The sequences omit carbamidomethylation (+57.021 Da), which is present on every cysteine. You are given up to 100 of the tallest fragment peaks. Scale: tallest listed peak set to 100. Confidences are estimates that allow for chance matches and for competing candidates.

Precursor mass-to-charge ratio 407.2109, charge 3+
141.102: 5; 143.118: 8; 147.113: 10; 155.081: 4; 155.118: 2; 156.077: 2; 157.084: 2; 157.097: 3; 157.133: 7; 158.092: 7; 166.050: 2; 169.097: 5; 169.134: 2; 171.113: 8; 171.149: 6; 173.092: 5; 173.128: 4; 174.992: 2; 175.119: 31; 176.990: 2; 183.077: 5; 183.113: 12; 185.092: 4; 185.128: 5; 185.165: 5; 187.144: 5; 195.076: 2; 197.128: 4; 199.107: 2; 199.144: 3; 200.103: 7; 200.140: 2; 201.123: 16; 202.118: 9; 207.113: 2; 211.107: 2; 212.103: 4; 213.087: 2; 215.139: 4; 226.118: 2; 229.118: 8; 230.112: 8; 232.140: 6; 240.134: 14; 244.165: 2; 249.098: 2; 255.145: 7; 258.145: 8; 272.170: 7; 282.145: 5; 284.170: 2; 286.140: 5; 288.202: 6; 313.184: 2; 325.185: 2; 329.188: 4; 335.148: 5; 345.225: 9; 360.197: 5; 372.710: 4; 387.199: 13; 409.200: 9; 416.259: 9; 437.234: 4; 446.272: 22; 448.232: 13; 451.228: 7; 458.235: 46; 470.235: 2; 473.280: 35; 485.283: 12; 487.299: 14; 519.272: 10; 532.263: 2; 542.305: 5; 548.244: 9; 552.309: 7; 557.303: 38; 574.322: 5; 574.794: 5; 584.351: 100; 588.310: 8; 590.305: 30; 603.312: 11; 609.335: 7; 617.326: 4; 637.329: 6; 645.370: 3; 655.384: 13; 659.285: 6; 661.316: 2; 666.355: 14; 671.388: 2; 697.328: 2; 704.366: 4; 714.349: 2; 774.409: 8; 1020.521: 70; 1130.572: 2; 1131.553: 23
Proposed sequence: AQFERDLQGR
Reliability: almost certain
Chemical formula: C51H82N18O17; Calculated monoisotopic mass: 1218.6105 Da; Error: +0.3 ppm; Bond coverage: 9 of 9; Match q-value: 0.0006; Protein: Myosin-9 (MYH9, P35579); Residues: 1567-1576; Taxon: Homo sapiens; Stretches of unproven order: none
Ion assignments: y8 1020.521 | y4 473.280 | y1 175.119 | y9-NH3 1131.553 | internal FERD 548.244 | y5 588.310 | b2 200.103 | y1-NH3 158.092 | y2 232.140 | b2-NH3 183.077 | y3 360.197 | y9 2+ 574.794 | y7 2+ 437.234 | y6 2+ 372.710 | y9-H2O 1130.572

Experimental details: Sample from Homo sapiens. Sample details: material: kidney glomeruli (laser-microdissected, FFPE biopsy); clinical group: membranous nephropathy. Proteins were subjected to digestion with trypsin. The instrument was Q Exactive.